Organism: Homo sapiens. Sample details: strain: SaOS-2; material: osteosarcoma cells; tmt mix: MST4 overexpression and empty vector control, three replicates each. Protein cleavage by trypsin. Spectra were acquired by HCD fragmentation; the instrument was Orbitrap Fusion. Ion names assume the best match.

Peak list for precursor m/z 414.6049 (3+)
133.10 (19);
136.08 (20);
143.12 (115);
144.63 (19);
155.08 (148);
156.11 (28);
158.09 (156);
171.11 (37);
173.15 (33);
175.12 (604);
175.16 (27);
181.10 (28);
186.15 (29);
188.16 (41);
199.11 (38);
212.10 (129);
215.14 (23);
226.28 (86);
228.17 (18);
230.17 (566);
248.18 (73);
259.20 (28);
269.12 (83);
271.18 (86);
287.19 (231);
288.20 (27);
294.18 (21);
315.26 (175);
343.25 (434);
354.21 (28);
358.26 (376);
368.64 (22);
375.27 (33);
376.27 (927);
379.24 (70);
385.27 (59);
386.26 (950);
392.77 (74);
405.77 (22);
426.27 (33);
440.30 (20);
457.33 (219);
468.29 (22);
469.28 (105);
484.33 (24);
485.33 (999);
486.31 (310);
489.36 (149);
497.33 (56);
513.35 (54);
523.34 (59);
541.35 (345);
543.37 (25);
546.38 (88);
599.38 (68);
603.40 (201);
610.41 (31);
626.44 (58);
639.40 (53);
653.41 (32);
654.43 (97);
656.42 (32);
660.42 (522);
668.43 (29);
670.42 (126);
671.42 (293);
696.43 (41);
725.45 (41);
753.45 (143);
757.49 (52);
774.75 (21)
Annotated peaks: 376.27 = y1 +K(tmt), 489.36 = y2 +L, 546.38 = y3 +G, 603.40 = y4 +G, 660.42 = y5 +G, 379.24 = y6^2 +P, 287.19 = b1 +(tmt)-G, 386.26 = b2 +V, 485.33 = b3 +V, 639.40 = b5 +PG, 696.43 = b6 +G, 753.45 = b7 +G, 259.20 = a1, 358.26 = a2, 457.33 = a3, 668.43 = a6, 725.45 = a7, 143.12 = int(GL-CO), 155.08 = int(PG), 171.11 = int(GL), 212.10 = int(PGG), 269.12 = int(PGGG), 230.17 = cleaved tag
Best match: (tmt)-GVVPGGGLK(tmt)
Probability: 99%
Competing matches: none
Modifications: a TMT 6/10/11-plex tag on the N-terminus and a TMT 6/10/11-plex tag on K9; Molecular formula: C51[13C]8H102N12[15N]2O14; Theoretical neutral mass: 1240.7909 Da; Precursor error: +1.6 ppm; Matched intensity: 60%; Bonds covered: 8 of 8; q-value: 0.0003; Protein match: Eukaryotic translation initiation factor 3 subunit J (EIF3J, O75822); Stretches of unproven order: none